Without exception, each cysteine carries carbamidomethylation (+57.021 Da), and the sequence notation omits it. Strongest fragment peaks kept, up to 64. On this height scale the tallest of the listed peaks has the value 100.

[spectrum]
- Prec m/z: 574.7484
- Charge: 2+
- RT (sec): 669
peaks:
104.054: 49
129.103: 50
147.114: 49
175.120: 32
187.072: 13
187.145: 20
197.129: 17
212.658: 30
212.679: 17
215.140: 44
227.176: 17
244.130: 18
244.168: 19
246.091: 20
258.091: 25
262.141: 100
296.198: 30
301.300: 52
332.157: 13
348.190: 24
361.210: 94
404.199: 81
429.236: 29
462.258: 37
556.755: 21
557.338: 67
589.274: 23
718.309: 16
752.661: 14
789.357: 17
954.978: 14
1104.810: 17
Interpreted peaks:
- y1 +K, 147.114
- y3 +PC, 404.199
- y5 +GQ, 589.274
- y6 +E, 718.309
- y7 +A, 789.357
- b3 +MGG, 246.091
- y1-H2O, 129.103
- immonium M, 104.054
Assignment: MGGNAEGQPCK (near certain)
Modified residues: only the fixed ones | Molecular formula: C44H73N15O17S2 | Explained intensity: 29% | Backbone bonds with an ion: 6 of 10 | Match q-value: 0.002 | Taxon: Homo sapiens | Cleavage: one end was not made by the enzyme | Order taken from the database: M1-G3, G7-Q8, P9-C10

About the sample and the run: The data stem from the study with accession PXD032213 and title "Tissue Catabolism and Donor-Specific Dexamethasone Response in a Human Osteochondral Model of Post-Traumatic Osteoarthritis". Source organism: Homo sapiens. Sample conditions: material: explant culture medium; clinical group: normal (Collins grade 0-1); treatment: mechanical injury + TNF-alpha/IL-6/sIL-6R; dose: 60% strain impact; 25 ng/mL TNF-alpha + 50 ng/mL IL-6 + 250 ng/mL sIL-6R; time: pooled medium days 3-21; medium: low-glucose phenol red-free DMEM. The protease used was trypsin. Instrument used: Q Exactive HF-X. Fragmentation used: HCD.